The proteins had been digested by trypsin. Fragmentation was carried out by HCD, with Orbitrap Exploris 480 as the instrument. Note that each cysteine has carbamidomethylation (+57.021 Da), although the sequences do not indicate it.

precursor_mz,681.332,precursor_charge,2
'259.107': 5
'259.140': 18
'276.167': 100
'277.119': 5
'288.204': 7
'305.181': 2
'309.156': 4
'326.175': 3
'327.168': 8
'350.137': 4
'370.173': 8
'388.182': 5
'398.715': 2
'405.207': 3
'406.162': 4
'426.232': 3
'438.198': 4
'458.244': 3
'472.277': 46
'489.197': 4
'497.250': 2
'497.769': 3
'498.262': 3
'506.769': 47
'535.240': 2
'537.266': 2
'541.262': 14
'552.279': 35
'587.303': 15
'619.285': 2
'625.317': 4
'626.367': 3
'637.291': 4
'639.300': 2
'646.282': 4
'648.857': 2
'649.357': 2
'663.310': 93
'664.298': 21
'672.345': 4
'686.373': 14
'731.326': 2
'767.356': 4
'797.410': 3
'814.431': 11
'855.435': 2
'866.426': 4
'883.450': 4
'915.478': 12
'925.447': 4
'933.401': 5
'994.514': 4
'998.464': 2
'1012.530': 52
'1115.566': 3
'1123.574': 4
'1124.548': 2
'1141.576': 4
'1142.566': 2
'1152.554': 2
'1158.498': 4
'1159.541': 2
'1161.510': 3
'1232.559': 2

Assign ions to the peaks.
472.277: y4
587.303: y5
686.373: y6
814.431: y7
915.478: y8
458.244: y8^2
1012.530: y9
506.769: y9^2
1141.576: y10
350.137: b3
797.410: y7-17
398.715: y7-18^2
994.514: y9-18
497.769: y9-18^2
498.262: y9-17^2
1123.574: y10-18
1124.548: y10-17
309.156: internal PTQ-18
327.168: internal PTQ
426.232: internal PTQV
541.262: internal PTQVD

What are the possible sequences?
  GYEPTQVDPEVK [almost certain, 99%]
Likely also present: KAYGGAYDVMASK [z=2] - y3 305.181, b9 925.447, y10 998.464, y12 1232.559